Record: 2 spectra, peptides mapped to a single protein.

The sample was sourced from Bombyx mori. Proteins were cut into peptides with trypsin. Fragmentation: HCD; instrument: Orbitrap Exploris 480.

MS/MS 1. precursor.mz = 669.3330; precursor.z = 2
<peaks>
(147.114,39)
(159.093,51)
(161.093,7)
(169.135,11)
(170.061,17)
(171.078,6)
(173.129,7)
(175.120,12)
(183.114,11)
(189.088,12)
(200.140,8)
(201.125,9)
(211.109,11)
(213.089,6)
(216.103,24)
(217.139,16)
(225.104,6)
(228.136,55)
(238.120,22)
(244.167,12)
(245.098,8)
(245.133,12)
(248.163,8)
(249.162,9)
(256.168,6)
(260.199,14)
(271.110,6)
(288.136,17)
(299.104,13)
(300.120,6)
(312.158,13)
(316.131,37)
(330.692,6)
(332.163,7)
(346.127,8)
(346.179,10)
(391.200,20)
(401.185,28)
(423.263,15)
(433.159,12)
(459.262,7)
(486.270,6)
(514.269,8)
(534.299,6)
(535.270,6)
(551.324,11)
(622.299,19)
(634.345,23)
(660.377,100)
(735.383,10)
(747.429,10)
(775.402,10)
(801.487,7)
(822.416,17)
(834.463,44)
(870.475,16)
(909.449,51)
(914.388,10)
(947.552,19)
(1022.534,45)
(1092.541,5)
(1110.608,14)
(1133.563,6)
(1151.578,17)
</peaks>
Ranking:
#1 WEISSISWSSR - 99%
What each peak is: 159.093 = Imm-W, 175.120 = y1, 288.136 = a2, 316.131 = b2, 535.270 = y4, 622.299 = y5, 735.383 = y6, 822.416 = y7, 909.449 = y8, 1022.534 = y9, 1133.563 = y10-H2O, 1151.578 = y10
Probably co-isolated: LNYLSIGSELTK (2+, m/z 669.37): 147.114 = y1, 228.136 = b2, 248.163 = y2, 391.200 = b3, 634.345 = y6, 747.429 = y7, 834.463 = y8, 947.552 = y9, 1110.608 = y10

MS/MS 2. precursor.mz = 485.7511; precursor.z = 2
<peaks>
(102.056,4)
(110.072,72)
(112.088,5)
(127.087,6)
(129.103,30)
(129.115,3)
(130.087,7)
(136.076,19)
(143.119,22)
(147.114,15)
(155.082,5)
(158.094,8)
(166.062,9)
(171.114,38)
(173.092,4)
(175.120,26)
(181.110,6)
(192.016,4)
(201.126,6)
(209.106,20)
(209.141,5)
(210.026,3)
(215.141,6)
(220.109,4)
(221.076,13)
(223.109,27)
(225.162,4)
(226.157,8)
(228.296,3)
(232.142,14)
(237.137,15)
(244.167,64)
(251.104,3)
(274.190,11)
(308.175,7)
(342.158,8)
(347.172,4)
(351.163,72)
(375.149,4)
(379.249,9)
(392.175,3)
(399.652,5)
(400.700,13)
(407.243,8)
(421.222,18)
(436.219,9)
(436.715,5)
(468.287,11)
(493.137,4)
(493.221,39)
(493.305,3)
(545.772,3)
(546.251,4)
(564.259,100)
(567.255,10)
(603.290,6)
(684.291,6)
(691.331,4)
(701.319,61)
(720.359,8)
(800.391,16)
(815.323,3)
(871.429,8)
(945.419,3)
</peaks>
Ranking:
#1 VAVHATC[Carbamidomethyl]GR - 99%
What each peak is: 110.072 = Imm-H, 112.088 = Imm-R-NH3, 129.115 = Imm-R, 143.119 = a2, 155.082 = internal AT-H2O, 158.094 = y1-NH3, 171.114 = b2, 173.092 = internal AT, 175.120 = y1, 181.110 = internal HA-CO, 209.106 = internal HA, 209.141 = internal VH-CO, 232.142 = y2, 237.137 = internal VH, 308.175 = internal AVH, 342.158 = y6-H2O++, 351.163 = y6++, 375.149 = y3-NH3, 379.249 = a4, 392.175 = y3, 400.700 = y7++, 407.243 = b4, 436.219 = y8++, 493.221 = y4, 546.251 = y5-H2O, 564.259 = y5, 684.291 = y6-NH3, 701.319 = y6, 800.391 = y7, 871.429 = y8

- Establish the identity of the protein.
  Gem-associated protein 5 (A0A8R2DLY2).

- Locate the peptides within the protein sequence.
  VAVHATCGR (509-517), WEISSISWSSR (658-668).

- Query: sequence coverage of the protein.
  Of the 1226 residues in the protein, the peptides cover 20, or 2%.